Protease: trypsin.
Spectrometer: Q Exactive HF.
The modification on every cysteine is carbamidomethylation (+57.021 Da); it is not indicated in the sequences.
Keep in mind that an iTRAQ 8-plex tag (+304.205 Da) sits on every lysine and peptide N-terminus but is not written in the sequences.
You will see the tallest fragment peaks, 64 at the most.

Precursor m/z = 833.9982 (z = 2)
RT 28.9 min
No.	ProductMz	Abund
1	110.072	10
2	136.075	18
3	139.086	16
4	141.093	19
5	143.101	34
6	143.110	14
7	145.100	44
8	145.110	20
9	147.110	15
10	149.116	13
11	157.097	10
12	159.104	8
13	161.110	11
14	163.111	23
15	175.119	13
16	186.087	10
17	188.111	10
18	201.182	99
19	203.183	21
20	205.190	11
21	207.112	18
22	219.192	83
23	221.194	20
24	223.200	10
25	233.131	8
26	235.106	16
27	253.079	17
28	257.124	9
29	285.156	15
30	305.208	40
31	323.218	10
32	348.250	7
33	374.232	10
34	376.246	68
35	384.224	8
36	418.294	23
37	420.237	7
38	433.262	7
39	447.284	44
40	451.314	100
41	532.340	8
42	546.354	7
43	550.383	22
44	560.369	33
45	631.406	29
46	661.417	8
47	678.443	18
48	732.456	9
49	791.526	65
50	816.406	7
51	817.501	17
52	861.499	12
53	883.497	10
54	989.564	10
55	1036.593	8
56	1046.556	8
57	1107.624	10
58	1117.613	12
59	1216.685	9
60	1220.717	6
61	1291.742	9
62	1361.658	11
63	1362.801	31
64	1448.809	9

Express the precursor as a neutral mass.
From (m/z − 1.00728) × 2 we get 1665.982 Da.

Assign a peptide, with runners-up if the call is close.
AALATEQQVK
Probability correct: 99%

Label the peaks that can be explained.
y1 = 451.31, b1 = 376.25, b2 = 447.28, b3 = 560.37, b4 = 631.41, y2 = 550.38, y3 = 678.44, b6 = 861.50, b8 = 1117.61, y7 = 1107.62, b7 = 989.56, b5 = 732.46, y9 = 1291.74, b9 = 1216.69, y6 = 1036.59, y3-NH3 = 661.42, a1 = 348.25, y8 = 1220.72